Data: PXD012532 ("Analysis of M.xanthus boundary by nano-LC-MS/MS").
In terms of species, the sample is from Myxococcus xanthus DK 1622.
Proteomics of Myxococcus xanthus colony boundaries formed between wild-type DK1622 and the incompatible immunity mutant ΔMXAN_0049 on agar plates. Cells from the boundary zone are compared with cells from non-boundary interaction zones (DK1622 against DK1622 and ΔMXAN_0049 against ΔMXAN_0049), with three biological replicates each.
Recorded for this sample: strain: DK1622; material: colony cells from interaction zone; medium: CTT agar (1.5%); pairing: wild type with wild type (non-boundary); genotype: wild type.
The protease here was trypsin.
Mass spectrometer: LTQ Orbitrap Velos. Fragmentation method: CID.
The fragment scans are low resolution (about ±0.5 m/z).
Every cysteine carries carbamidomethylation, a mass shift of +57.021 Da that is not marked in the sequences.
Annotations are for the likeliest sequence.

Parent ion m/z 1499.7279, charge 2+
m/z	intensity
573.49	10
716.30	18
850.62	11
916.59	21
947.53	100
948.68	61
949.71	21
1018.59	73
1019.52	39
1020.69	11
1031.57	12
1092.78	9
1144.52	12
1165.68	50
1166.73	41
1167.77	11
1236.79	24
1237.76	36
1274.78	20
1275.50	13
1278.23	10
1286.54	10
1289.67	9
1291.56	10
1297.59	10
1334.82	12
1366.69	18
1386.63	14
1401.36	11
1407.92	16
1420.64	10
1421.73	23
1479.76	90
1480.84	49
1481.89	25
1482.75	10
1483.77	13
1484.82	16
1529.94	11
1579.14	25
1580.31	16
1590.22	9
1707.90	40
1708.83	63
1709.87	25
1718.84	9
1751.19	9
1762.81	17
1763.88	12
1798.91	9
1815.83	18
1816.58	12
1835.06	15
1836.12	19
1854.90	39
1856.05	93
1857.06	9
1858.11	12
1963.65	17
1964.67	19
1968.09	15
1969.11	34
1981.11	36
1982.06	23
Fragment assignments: 850.62 -> y7; 947.53 -> y8; 1018.59 -> y9; 1165.68 -> y10; 1236.79 -> y11; 1479.76 -> y13; 1707.90 -> y15; 1854.90 -> y16; 1968.09 -> y17; 916.59 -> b8; 1031.57 -> b9; 1144.52 -> b10; 1291.56 -> b11; 1420.64 -> b12; 1762.81 -> b15; 1981.11 -> b17; 1274.78 -> b11-NH3; 1815.83 -> b16-H2O; 948.68 -> y8 iso1; 1019.52 -> y9 iso1; 1166.73 -> y10 iso1; 1480.84 -> y13 iso1; 1763.88 -> b15 iso1; 1982.06 -> b17 iso1
Peptide call: AQCQLSDIDLFEVNEAFAPQYLAVEK
Match confidence: fairly confident, 90%
Calculated mass: 2997.4430 Da; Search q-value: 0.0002; Protein's organism: Myxococcus xanthus; Precursor neutral mass: 2997.441 Da; Order taken from the database: A1-I8, N14-E15, Q20-K26